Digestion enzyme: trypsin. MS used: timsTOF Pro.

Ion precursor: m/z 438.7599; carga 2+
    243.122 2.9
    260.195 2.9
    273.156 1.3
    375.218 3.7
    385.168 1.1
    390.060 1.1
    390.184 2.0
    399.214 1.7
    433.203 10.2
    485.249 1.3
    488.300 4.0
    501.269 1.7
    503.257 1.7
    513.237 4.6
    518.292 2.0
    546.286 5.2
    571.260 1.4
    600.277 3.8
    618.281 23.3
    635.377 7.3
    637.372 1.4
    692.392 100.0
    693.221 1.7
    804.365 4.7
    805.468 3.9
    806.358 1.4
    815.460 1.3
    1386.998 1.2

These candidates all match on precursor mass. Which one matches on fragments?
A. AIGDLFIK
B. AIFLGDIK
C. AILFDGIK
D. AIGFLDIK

D = AIGFLDIK. b and y ions matched: 4 for A, 4 for B, 3 for C and 6 for D.

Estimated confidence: 99%
Peaks accounted for: 260.195 y2, 375.218 y3, 488.300 y4, 635.377 y5, 692.392 y6, 805.468 y7, 433.203 internal-GFLD